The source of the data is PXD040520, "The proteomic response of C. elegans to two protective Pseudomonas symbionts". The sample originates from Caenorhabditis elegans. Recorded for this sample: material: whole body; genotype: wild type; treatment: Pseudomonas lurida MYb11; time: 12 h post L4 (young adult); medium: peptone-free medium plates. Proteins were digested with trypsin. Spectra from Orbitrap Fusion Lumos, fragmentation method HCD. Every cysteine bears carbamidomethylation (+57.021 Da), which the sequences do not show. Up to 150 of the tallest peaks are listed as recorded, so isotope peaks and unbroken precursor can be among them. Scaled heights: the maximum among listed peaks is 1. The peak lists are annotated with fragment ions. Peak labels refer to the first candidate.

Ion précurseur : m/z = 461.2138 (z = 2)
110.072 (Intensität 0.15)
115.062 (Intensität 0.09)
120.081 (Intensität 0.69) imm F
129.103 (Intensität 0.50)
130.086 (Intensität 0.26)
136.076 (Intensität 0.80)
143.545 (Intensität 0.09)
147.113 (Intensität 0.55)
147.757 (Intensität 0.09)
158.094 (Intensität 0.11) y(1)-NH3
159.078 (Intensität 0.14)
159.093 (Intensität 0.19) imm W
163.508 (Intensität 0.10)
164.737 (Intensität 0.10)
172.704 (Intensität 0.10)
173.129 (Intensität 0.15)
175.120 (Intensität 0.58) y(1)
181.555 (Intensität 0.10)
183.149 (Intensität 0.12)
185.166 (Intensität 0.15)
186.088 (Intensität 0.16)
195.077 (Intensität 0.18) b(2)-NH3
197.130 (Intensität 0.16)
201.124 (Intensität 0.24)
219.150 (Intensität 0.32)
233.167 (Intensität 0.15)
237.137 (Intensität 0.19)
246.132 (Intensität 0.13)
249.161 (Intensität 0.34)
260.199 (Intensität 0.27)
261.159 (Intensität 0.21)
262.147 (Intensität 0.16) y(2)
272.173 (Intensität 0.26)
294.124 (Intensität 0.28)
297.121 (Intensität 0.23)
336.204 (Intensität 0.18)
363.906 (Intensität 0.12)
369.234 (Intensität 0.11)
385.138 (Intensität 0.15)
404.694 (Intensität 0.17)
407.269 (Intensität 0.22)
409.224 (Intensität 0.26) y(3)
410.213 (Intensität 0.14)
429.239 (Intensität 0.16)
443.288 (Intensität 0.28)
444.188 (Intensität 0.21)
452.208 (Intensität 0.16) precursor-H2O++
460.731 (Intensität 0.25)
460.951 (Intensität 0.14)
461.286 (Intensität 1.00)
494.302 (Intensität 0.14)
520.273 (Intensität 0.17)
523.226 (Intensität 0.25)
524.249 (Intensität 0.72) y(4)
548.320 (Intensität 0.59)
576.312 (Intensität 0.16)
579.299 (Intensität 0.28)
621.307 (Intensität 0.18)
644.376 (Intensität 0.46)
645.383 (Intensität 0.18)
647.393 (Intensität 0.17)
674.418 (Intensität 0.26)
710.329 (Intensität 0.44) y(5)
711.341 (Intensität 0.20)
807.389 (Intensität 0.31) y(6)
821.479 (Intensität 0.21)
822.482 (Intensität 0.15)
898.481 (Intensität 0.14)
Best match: NPWDFSR
Conf.: very high, 99%
Not ruled out: none
Modifications: none | Chemical formula: C42H56N12O12 | Precursor mass error: -1.1 ppm | Cleavages seen: 6 of 6 | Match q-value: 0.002 | Stretches of unproven order: none